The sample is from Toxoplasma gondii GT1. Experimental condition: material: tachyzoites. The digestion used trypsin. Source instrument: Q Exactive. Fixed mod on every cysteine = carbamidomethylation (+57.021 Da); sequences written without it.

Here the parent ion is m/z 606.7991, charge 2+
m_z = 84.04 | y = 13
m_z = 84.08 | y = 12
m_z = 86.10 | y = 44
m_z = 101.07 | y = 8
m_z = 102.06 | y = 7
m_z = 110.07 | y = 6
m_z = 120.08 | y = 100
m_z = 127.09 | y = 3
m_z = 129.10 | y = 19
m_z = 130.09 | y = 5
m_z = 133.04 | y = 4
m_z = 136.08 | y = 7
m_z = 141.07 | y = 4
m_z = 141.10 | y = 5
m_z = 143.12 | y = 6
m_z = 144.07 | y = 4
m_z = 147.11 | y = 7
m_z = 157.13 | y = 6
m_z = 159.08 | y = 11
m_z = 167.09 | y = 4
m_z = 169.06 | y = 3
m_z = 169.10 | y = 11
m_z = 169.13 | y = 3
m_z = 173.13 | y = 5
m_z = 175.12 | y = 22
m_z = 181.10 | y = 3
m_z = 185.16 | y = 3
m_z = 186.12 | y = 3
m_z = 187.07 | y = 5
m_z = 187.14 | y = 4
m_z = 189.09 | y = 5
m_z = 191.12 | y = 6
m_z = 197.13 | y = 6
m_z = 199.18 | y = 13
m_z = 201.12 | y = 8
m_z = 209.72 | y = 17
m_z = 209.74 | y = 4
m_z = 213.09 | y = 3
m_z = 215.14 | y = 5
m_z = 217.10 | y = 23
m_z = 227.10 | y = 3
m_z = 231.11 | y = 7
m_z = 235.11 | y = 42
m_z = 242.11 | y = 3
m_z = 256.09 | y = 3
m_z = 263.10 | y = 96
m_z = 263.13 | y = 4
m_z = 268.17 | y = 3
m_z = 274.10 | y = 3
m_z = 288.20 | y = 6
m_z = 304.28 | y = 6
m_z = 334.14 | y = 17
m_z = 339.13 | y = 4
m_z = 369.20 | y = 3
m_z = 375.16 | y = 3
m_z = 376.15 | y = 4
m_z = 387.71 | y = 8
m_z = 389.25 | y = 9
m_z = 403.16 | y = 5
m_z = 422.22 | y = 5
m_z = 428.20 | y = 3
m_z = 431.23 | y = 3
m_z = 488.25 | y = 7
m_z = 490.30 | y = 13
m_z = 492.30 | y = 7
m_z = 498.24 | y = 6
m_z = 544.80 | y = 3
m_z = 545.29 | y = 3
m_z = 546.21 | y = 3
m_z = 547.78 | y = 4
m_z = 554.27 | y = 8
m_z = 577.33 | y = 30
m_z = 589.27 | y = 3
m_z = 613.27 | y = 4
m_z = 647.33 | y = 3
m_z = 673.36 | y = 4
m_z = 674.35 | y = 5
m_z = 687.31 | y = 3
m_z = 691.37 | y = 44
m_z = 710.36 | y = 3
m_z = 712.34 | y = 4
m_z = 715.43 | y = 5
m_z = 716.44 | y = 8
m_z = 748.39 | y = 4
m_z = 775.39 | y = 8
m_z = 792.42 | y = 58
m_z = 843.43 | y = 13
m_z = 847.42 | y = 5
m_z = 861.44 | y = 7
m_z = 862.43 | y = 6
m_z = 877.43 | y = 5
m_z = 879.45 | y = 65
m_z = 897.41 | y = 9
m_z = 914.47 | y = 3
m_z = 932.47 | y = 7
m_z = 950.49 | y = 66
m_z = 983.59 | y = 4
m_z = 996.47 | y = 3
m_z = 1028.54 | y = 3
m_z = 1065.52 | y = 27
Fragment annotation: Imm-L/I 86.10; Imm-F 120.08; int. AS-H2O 141.07; int. AS 159.08; y1 175.12; int. DA 187.07; int. TL-CO 187.14; int. ST 189.09; int. TL-H2O 197.13; int. TL 215.14; a2 235.11; int. DAS-H2O 256.09; b2 263.10; int. DAS 274.10; y2 288.20; b3 334.14; y7-H2O(2+) 387.71; y3 389.25; b4-H2O 403.16; y8-H2O(2+) 431.23; y4 490.30; y5 577.33; y6-H2O 673.36; y6-NH3 674.35; y6 691.37; y7-NH3 775.39; y7 792.42; y8-H2O 861.44; y8-NH3 862.43; y8 879.45; y9 950.49; y10 1065.52
Ranking:
1. FDASTNSTTLR, 99%
Modifications: none | Molecular formula: C50H81N15O20 | Monoisotopic mass: 1211.5782 Da | Matched intensity: 64% | Bonds covered: 10 of 10 | Organism: Toxoplasma gondii | Observed mass: 1211.584 Da | Order not shown by the fragments: none